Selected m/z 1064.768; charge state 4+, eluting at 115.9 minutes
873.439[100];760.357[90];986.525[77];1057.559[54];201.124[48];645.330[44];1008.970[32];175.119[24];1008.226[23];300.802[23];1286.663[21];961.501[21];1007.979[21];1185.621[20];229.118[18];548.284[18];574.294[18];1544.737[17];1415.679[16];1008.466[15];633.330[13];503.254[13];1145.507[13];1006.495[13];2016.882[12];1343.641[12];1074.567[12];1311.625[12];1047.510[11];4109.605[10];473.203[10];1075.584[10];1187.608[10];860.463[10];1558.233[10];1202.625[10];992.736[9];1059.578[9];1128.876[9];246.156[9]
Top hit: EVPPPQQPLRPPSPAEDEKM(ox)PPYDEETQAIIDAAQEAR, probable
Mods: oxidation on M20
Molecular formula: C184H287N49O65S
Backbone bonds with an ion: 14 of 37
From protein: Glucosidase 2 subunit beta (Prkcsh, F7EM53)
Measured neutral mass: 4255.043 Da
Identified fragments: 175.119 y1, 246.156 y2, 503.254 y4, 574.294 y5, 645.330 y6, 760.357 y7, 1057.559 y10, 1185.621 y11, 1286.663 y12, 1544.737 y14, 1008.970 y18 2+, 229.118 b2, 873.439 b8, 986.525 b9, 201.124 a2, 473.203 PPYD internal, 548.284 PPPQQ internal

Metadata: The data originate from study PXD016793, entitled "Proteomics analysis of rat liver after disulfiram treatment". The biological source of the sample is Rattus norvegicus. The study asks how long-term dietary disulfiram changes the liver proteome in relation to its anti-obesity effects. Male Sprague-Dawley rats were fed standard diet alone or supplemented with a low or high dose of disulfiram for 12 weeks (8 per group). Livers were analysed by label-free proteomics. The protease here was trypsin. MS instrument: Q Exactive | fragmentation: HCD.